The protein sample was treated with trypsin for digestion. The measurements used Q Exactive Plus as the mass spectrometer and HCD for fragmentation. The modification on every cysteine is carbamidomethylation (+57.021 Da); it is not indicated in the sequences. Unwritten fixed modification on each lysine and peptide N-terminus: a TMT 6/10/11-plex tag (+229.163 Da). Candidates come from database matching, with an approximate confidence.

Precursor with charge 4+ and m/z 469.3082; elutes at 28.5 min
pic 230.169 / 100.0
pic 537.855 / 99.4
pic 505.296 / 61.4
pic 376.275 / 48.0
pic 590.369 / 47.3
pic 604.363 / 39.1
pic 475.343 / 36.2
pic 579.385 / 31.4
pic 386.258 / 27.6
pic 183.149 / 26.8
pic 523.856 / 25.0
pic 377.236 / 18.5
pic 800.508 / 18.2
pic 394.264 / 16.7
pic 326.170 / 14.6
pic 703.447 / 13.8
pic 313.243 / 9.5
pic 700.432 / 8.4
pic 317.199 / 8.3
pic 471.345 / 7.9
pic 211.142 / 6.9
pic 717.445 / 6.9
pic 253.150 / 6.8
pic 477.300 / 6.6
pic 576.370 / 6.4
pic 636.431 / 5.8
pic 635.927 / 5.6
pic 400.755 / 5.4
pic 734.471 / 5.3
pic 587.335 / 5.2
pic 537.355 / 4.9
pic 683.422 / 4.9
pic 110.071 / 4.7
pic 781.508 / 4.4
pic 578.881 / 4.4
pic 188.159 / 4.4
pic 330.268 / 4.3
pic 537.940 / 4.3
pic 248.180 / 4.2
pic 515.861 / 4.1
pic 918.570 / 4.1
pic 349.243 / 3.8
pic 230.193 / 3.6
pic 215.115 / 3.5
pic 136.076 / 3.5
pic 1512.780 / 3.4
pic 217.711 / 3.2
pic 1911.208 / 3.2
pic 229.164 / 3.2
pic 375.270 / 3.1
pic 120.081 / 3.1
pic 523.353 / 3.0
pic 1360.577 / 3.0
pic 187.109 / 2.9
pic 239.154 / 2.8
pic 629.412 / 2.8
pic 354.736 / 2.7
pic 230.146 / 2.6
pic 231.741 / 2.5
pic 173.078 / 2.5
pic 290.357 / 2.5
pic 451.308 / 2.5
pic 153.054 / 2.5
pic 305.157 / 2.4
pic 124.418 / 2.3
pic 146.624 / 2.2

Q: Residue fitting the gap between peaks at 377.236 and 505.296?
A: The distance between the peaks is 128.060, which fits the residue mass of glutamine (Q), 128.059.

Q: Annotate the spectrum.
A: [(120.081, "immonium F"), (183.149, "int. PL-28"), (211.142, "int. PL"), (230.169, "intact tag"), (326.170, "int. PLD"), (349.243, "a(1)"), (376.275, "y(1)"), (377.236, "b(1)"), (400.755, "y(5)^2+"), (471.345, "int. LK"), (475.343, "y(2)"), (477.300, "a(2)"), (505.296, "b(2)"), (537.855, "b(5)^2+"), (576.370, "a(3)"), (579.385, "y(6)^2+"), (587.335, "b(3)-17"), (590.369, "y(3)"), (604.363, "b(3)"), (635.927, "y(7)^2+"), (636.431, "y(7)^2+ isotope"), (683.422, "int. KPLD"), (700.432, "b(8)^2+"), (703.447, "y(4)"), (717.445, "b(4)"), (800.508, "y(5)")]

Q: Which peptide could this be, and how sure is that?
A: {"FQVLKPLDVK": "99%"}

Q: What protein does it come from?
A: Trafficking protein particle complex subunit 13 (TRAPPC13, A0A8V0YM10), residues 166 to 175; it is shared, with other genes numbering 1.

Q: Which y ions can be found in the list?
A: y1, y2, y3, y4, y5, y6 and y7.

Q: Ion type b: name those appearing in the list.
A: b1, b2, b3, b4, b5 and b8.

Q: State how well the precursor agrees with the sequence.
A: The error is +1.5 ppm relative to the theoretical m/z of 469.3075.